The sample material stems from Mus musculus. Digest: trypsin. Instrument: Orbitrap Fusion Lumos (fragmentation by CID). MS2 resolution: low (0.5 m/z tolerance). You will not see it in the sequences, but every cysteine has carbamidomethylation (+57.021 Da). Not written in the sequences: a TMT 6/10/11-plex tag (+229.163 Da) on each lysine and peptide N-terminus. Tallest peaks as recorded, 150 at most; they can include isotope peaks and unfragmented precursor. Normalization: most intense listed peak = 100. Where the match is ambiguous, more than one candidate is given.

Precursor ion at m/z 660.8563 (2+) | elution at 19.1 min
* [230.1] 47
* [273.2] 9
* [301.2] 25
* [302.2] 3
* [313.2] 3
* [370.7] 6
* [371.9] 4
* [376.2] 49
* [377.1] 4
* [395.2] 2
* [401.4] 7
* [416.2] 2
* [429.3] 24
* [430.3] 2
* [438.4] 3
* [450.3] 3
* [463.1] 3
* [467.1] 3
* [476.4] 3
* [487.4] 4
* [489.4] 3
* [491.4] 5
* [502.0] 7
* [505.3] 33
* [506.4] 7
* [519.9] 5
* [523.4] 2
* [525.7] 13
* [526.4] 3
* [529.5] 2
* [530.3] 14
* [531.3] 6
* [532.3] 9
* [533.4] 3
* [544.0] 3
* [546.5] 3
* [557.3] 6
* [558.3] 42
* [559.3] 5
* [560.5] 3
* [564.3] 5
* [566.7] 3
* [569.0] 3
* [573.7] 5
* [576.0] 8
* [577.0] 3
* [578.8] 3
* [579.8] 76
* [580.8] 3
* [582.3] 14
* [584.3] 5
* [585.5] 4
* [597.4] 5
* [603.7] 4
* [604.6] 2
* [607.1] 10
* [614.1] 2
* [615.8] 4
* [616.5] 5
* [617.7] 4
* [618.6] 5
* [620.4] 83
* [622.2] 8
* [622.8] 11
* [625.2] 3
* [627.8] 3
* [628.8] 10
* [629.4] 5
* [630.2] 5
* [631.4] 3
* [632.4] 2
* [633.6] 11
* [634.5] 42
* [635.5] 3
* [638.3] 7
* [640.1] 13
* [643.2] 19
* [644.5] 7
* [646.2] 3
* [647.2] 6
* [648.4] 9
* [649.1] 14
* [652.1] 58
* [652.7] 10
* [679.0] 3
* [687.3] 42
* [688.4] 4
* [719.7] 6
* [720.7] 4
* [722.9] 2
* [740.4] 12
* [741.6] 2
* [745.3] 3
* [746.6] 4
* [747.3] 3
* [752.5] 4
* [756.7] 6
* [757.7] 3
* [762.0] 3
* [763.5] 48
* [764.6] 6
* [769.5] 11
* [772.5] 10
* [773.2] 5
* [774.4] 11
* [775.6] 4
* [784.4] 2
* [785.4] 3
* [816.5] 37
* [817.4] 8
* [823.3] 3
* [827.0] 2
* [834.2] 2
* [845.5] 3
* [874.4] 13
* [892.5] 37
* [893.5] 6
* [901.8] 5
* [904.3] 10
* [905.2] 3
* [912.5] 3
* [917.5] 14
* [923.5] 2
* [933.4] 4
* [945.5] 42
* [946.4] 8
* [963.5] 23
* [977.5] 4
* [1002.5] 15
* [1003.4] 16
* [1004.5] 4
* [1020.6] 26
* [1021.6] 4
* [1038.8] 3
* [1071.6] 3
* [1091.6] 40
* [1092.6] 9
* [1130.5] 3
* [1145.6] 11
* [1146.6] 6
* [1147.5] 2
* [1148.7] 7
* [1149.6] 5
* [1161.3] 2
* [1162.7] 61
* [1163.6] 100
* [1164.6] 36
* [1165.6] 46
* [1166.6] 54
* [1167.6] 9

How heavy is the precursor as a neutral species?
A neutral mass of 1319.698 Da follows from (m/z − 1.00728) × 2.

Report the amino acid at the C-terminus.
Lysine, i.e. K.

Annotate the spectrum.
- 376.2: y1 +K
- 505.3: y2 +E
- 634.5: y3 +E
- 763.5: y4 +E
- 892.5: y5 +E
- 1020.6: y6 +Q
- 301.2: b1 +A
- 429.3: b2 +Q
- 558.3: b3 +E
- 687.3: b4 +E
- 816.5: b5 +E
- 945.5: b6 +E
- 487.4: y2-H2O
- 874.4: y5-H2O
- 1002.5: y6-H2O
- 273.2: a1
- 530.3: a3
- 917.5: a6
- 652.1: parent-H2O++
- 377.1: y1 isotope
- 430.3: b2 isotope
- 506.4: y2 isotope
- 559.3: b3 isotope
- 635.5: y3 isotope
- 688.4: b4 isotope
- 764.6: y4 isotope
- 817.4: b5 isotope
- 893.5: y5 isotope
- 946.4: b6 isotope
- 1021.6: y6 isotope

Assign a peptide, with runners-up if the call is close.
AQEEEEK (0.99)

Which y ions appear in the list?
y1, y2, y3, y4, y5 and y6.

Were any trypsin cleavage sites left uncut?
Missed sites: 0.